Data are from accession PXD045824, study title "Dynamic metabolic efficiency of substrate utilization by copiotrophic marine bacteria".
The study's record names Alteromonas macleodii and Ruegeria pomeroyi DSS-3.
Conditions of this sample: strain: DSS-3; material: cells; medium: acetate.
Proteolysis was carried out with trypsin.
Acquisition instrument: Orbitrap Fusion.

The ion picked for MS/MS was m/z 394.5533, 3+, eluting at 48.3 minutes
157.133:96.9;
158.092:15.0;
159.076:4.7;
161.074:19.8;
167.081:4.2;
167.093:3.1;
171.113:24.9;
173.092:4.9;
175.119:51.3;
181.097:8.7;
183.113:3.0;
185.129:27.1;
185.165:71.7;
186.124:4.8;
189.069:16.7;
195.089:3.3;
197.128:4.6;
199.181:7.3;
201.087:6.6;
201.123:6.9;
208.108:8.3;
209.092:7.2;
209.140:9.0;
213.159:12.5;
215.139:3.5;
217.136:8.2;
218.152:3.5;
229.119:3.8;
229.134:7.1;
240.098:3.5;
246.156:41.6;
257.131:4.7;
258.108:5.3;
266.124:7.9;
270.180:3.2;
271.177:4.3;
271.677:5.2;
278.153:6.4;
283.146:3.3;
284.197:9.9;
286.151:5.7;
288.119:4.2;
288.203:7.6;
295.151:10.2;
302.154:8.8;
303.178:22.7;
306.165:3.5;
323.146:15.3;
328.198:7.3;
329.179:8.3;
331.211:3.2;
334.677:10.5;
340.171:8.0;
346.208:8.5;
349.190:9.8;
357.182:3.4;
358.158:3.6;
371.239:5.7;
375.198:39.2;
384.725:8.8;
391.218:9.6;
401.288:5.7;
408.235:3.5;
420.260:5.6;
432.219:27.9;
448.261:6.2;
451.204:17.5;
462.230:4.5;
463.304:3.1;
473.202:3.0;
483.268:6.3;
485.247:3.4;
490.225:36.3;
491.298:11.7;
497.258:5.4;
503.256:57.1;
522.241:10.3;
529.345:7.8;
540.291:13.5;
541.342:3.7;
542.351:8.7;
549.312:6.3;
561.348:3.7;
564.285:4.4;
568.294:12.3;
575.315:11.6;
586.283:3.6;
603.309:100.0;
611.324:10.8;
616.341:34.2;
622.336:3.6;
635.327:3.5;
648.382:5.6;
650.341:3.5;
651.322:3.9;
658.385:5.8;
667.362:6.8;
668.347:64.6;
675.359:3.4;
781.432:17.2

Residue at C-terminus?
It is lysine (K).

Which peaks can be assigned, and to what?
218.152: y2
346.208: y3
483.268: y4
540.291: y5
611.324: y6
306.165: y6++
668.347: y7
334.677: y7++
781.432: y8
391.218: y8++
485.247: y10++
213.159: b2
270.180: b3
201.123: y2-NH3
328.198: y3-H2O
329.179: y3-NH3
651.322: y7-NH3
185.165: a2

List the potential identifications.
VIGMIGAGHQAK (0.99)

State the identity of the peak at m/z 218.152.
m/z 218.152 is y2: the last 2 residues (AK), charge 1+.

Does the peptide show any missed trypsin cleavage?
No missed cleavages.

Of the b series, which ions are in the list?
b2 and b3.